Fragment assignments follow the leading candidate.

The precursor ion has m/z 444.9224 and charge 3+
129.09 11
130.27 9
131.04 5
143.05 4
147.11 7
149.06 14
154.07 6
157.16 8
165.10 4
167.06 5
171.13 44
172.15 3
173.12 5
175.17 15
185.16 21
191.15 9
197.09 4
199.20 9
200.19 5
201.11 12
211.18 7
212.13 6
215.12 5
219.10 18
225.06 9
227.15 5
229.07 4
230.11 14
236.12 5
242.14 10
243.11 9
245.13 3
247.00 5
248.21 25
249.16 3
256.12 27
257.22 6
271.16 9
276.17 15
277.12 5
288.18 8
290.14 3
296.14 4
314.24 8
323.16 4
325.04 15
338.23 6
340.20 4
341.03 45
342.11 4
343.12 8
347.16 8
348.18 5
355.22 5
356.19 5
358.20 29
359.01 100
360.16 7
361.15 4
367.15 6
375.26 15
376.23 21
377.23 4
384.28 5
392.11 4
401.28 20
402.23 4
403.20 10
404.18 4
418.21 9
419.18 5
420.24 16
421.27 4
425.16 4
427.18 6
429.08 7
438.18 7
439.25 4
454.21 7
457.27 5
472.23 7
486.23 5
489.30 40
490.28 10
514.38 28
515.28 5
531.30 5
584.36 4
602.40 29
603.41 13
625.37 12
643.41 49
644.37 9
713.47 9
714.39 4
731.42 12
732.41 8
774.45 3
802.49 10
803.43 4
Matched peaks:
mz,ion
147.11,y1+
248.21,y2+
376.23,y3+
489.30,y4+
602.40,y5+
802.49,y7+
185.16,b2+
256.12,b3+
403.20,b4+
531.30,b5+
129.09,y1-H2O+
358.20,y3-H2O+
157.16,a2+
375.26,a4+
713.47,y6-H2O+ or b7-H2O+
731.42,y6+ or b7+
377.23,y3+ isotope
490.28,y4+ isotope
603.41,y5+ isotope
803.43,y7+ isotope
Likeliest peptide: IAAFQAEILQTK 99%
Modified residues: none
Formula: C61H101N15O18
Calculated monoisotopic mass: 1331.7449 Da
Mass error: +0.4 ppm
From protein: Uncharacterized protein (Tery_0600, Q118N0)
Precursor neutral mass: 1331.745 Da
Order not fixed by the main ion series: I1-A2, A6-E7

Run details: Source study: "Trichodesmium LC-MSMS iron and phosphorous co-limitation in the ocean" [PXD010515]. The sample material stems from Trichodesmium erythraeum IMS101. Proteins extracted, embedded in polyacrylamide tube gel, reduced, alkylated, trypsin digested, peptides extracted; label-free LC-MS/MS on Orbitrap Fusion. Recorded for this sample: strain: IMS101. Digestion was done with trypsin. The data come from Orbitrap Fusion. Fragment tolerance: 0.5 m/z.